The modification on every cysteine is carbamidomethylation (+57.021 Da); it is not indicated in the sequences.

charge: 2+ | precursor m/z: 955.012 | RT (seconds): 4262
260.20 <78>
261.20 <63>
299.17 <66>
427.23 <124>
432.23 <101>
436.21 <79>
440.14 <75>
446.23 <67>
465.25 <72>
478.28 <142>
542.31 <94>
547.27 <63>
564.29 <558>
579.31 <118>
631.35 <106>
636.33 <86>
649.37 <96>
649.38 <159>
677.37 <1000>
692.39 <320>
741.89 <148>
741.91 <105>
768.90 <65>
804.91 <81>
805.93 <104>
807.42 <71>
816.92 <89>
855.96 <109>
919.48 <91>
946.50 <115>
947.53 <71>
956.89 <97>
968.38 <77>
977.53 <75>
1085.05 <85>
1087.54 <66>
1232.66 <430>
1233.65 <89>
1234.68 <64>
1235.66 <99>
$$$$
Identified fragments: b8 at 677.37, b7 at 564.29, y12 at 1232.66, y6 at 692.39, y14++ at 741.89, b6 at 427.23, y5 at 579.31, parent-NH3++ at 946.50, y16++ at 805.93, y19++ at 919.48, y2 at 260.20, y9 at 977.53, y7 at 807.42, b4 at 299.17, y15-NH3++ at 768.90
Possible peptides:
1. AGAVGAHLPASGLDIFGDLK - 0.99
Modified residues: none
Share of listed intensity explained: 60%
Backbone bonds with an ion: 10 of 19
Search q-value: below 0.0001
Taxon: Homo sapiens
Measured neutral mass: 1908.009 Da
Order not fixed by the main ion series: G2-V4, G5-A6, P9-S11, G12-L13, F16-D18, L19-K20

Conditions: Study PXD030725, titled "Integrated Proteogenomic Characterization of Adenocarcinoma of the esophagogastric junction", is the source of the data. The sample was prepared from Homo sapiens. Sample details: material: esophagogastric junction tissue. Proteins were subjected to digestion with trypsin. The instrument was autoflex.